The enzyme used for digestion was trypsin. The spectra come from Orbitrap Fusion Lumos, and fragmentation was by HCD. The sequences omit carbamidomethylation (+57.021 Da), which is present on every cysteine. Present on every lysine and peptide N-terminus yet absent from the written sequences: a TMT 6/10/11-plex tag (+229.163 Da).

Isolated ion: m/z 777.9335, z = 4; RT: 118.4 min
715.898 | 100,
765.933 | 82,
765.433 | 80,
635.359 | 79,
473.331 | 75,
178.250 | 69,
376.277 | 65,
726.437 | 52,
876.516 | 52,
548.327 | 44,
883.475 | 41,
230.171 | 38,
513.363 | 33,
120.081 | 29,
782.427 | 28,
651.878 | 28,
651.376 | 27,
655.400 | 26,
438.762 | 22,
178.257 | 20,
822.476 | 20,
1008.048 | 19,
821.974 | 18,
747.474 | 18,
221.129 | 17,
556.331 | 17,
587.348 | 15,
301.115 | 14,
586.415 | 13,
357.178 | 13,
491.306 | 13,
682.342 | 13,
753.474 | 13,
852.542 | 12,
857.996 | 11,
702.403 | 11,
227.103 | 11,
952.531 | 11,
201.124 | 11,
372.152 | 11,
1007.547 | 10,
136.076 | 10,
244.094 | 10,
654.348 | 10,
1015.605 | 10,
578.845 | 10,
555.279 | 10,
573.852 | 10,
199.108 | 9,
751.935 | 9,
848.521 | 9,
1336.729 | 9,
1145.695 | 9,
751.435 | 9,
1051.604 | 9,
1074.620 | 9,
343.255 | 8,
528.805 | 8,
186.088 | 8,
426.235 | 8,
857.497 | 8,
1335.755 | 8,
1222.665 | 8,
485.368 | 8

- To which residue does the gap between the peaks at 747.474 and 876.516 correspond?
  Gap 129.042: glutamate (E), residue mass 129.043.

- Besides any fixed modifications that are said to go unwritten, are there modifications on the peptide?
  Nope.

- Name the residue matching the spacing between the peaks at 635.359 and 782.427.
  Observed difference: 147.068. Matching residue: phenylalanine (F). Residue mass: 147.068.

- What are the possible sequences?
  1. IGLPHEPTVQEVIAGGADLVTFSGDK | very strong

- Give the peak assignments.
  immonium F: 120.081
AGG internal: 186.088
PT internal: 199.108
TV internal: 201.124
EP internal: 227.103
cleaved tag: 230.171
GAD internal: 244.094
GGAD internal: 301.115
b1: 343.255
VQE internal: 357.178
y1: 376.277
PTVQ internal: 426.235
b6^2: 438.762
a3: 485.368
y2: 491.306
b3: 513.363
b8-H2O^2: 528.805
y3: 548.327
PTVQE internal: 555.279
b9^2: 587.348
y4: 635.359
b10^2: 651.376
b10^2 iso1: 651.878
PTVQEV internal: 654.348
b11^2: 715.898
b5: 747.474
b12^2: 765.433
b12^2 iso1: 765.933
y5: 782.427
b13^2: 821.974
b13^2 iso1: 822.476
a6: 848.521
b14^2: 857.497
b14^2 iso1: 857.996
b6: 876.516
y6: 883.475
b18^2: 1007.547
b18^2 iso1: 1008.048
b8: 1074.620

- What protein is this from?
  L-seryl-tRNA(Sec) selenium transferase (selA, B8FUK2), residues 281 to 306.

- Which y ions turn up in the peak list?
  y1, y2, y3, y4, y5 and y6.

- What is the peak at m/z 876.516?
  The m/z 876.516 peak is b6, meaning the first 6 residues (IGLPHE), charge 1+.